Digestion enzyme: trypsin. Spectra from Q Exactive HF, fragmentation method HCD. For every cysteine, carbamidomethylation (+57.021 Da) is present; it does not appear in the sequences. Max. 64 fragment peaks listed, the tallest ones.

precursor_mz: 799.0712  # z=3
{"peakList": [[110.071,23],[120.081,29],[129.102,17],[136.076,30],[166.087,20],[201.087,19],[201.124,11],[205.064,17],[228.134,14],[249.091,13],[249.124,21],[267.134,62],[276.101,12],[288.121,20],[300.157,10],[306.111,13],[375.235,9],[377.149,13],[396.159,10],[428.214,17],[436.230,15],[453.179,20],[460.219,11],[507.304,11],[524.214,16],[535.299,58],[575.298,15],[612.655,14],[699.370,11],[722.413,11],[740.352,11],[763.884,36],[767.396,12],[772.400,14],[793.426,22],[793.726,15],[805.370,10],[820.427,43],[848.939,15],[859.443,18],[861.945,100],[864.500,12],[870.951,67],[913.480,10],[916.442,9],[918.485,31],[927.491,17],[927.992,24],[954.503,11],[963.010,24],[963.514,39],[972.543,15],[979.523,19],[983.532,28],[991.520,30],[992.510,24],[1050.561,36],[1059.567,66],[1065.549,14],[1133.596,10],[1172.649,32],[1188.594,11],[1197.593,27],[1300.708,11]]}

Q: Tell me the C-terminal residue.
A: That is phenylalanine (F).

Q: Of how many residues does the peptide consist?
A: Residue count: 22.

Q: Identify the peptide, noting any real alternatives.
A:
1. LGQHVPTLHPTSEELTIAGM(ox)TF (prob. 0.99)

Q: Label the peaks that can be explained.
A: 110.071 imm H | 120.081 imm F | 166.087 y1 | 205.064 GM(ox) internal | 249.091 M(ox)T internal | 249.124 y2-H2O | 267.134 y2 | 276.101 AGM(ox) internal | 306.111 GM(ox)T internal | 377.149 AGM(ox)T internal | 396.159 y3-H2O | 436.230 b4 | 453.179 y4-H2O | 507.304 a5 | 524.214 y5-H2O | 535.299 b5 | 763.884 b14²⁺ | 820.427 b15²⁺ | 861.945 b16-H2O²⁺ | 870.951 b16²⁺ | 918.485 b17-H2O²⁺ | 927.491 b17²⁺ | 927.992 b17²⁺ 13C | 954.503 b18-NH3²⁺ | 963.010 b18²⁺ | 963.514 b18²⁺ 13C | 991.520 b19²⁺

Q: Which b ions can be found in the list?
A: b4, b5, b14, b15, b16, b17, b18 and b19.

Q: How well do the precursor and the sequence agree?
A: The m/z should be 799.0703 in theory, so the error is +1.2 ppm.

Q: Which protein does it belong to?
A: small monomeric GTPase (sar1b, A0A8D3A2N6), residues 100 to 121; number of other genes with the same peptide: 3.